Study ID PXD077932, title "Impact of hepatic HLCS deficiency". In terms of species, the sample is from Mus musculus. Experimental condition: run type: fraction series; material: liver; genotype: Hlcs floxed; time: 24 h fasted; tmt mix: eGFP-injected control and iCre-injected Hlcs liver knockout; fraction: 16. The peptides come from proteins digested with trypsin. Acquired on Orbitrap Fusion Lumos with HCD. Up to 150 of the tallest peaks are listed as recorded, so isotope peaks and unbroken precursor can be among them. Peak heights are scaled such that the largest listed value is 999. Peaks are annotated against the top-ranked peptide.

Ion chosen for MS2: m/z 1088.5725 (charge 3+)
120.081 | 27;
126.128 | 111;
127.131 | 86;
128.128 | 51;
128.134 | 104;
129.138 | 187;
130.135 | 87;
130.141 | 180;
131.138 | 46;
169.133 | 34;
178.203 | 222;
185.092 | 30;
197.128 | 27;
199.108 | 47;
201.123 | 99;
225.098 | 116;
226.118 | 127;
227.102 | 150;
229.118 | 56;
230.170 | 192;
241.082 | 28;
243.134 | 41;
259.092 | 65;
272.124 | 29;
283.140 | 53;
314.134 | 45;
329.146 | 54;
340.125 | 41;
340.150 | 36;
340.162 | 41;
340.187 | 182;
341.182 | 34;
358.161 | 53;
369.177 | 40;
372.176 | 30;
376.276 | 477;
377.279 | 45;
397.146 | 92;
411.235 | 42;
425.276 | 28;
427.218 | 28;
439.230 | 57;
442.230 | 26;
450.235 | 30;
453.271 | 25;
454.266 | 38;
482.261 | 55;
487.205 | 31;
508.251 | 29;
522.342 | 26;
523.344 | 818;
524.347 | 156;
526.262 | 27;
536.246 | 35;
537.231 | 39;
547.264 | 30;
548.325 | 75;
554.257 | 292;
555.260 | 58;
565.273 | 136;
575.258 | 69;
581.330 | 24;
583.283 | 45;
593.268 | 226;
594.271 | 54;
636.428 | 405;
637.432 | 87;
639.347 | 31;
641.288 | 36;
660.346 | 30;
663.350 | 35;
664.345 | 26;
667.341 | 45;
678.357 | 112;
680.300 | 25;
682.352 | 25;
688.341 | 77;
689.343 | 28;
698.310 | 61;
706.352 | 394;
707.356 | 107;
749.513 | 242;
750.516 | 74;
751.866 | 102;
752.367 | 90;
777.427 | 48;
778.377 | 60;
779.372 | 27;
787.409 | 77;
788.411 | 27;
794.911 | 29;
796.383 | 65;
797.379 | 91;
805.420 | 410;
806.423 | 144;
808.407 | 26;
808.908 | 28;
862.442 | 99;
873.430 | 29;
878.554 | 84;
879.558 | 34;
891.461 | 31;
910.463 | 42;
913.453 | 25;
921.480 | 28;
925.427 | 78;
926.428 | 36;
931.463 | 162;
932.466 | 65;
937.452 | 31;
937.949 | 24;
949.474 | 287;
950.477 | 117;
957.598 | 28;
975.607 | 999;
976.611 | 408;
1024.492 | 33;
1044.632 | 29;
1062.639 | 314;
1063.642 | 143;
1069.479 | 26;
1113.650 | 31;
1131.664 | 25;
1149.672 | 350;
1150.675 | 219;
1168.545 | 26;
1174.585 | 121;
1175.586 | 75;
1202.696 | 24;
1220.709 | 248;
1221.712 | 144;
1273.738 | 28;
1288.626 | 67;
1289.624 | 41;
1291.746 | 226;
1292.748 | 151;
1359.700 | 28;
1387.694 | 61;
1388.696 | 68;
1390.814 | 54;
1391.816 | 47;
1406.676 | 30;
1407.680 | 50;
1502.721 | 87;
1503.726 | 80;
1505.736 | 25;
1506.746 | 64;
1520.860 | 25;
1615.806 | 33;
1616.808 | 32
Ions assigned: -
First choice: no reliable match
Observed mass: 3262.696 Da